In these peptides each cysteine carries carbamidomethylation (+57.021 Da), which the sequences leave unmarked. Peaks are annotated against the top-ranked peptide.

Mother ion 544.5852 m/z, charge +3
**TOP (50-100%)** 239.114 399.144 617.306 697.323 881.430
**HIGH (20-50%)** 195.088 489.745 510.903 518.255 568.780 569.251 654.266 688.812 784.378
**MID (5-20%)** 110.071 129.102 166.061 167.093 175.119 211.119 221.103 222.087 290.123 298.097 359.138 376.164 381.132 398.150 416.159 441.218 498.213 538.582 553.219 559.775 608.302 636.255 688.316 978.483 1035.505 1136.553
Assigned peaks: 175.12 y1, 498.21 y3, 569.25 y4, 784.38 y6, 881.43 y7, 441.22 y7^2, 978.48 y8, 489.75 y8^2, 1035.51 y9, 518.26 y9^2, 1136.55 y10, 568.78 y10^2, 617.31 y11^2, 697.32 y12^2, 510.90 y13^3, 239.11 b2, 399.14 b3, 654.27 b6, 376.16 b7^2, 559.78 y10-H2O^2, 608.30 y11-H2O^2, 688.32 y12-H2O^2, 688.81 y12-NH3^2, 221.10 b2-H2O, 381.13 b3-H2O, 290.12 b5-H2O^2, 636.26 b6-H2O, 211.12 a2, 538.58 prec-H2O^3, 298.10 internal-HC, 359.14 internal-CPT, 416.16 internal-CPTG, 110.07 imm. H
Suggested sequence: THCPTGPPSKAYCR
Conf.: 99%
Formula: C68H106N22O21S2
Calculated monoisotopic mass: 1630.7344 Da
Explained intensity: 91%
Cleavages seen: 11 of 13
Neutral mass: 1630.734 Da

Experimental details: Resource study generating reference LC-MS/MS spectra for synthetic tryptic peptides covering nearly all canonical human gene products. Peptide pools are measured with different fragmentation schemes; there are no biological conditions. The sample: run type: standard. Precursors were fragmented using HCD. Origin: chemical peptide synthesis.